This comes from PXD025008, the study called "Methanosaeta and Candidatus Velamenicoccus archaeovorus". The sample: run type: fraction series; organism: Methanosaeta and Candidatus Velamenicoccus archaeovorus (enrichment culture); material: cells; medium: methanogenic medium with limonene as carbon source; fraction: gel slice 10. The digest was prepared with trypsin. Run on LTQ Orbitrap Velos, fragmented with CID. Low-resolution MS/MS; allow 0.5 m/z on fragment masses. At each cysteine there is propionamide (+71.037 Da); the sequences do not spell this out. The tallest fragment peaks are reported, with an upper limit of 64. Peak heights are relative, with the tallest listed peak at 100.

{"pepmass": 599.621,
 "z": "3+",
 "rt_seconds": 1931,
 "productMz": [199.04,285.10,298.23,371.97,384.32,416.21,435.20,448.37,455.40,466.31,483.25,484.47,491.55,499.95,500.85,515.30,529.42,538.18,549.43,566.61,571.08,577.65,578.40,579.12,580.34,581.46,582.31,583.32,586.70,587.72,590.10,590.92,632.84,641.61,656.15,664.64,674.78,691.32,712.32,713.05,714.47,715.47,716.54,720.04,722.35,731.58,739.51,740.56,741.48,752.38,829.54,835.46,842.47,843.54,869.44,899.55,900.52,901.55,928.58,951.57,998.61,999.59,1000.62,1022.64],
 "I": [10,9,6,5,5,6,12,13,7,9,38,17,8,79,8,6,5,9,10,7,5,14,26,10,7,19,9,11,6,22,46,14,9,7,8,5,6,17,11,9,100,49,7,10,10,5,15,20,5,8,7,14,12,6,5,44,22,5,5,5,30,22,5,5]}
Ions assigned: y4 (416.21) | y5 +V (515.30) | y8 +NTV (829.54) | y9 +V (928.58) | y11²⁺ +VM[Oxidation] (587.72) | b7 (722.35) | b8 +M[Oxidation] (869.44) | b8²⁺ (435.20) | b13²⁺ (691.32) | b14²⁺ +G (720.04) | b11-H2O²⁺ (583.32) | b12-H2O²⁺ (632.84) | y10²⁺ or a5 (538.18)
Best candidate: DHSEPGVM[Oxidation]VNTVVGPDK
Certainty: 0.99
Chemical formula: C75H121N21O28S
Cleavages seen: 7 of 16
Observed mass: 1795.841 Da
Residues the ladder does not order: D1-G6, N10-V12, P15-K17